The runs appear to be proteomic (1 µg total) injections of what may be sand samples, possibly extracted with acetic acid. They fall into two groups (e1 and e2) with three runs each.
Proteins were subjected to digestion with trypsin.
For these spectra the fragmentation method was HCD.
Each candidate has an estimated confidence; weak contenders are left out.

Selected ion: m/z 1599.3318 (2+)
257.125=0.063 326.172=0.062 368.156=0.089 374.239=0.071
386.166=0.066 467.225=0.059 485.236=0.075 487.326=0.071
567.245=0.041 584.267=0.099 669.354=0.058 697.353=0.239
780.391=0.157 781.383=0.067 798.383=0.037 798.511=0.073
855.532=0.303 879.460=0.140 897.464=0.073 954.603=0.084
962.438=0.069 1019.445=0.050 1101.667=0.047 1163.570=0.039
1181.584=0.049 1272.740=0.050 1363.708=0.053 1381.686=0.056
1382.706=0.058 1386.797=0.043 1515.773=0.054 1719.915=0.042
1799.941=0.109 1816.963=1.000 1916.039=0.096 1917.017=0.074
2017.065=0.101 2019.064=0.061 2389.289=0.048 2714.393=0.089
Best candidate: EGAQVPLDGSNITVPGFENGNFVGPTILAGVK
Posterior probability: 0.90
Modifications: none | Theoretical neutral mass: 3196.6404 Da | Share of listed intensity explained: 68% | Order taken from the database: E1-Q4, P6-I12, G16-E18, G20-N21, P25-I27, A29-K32
Annotation: 257.125 = internal GAQ | 326.172 = internal PLD | 368.156 = b4-H2O | 374.239 = y4 | 386.166 = b4 | 467.225 = b5-H2O | 485.236 = b5 | 487.326 = y5 | 584.267 = internal PLDGSN | 798.511 = y8 | 855.532 = y9 | 954.603 = y10 | 1101.667 = y11 | 1163.570 = b12-H2O | 1181.584 = b12 | 1272.740 = y13 | 1363.708 = b14-H2O | 1381.686 = b14 | 1386.797 = y14 | 1719.915 = y17 | 1799.941 = y18-NH3 | 1816.963 = y18 | 1916.039 = y19 | 2017.065 = y20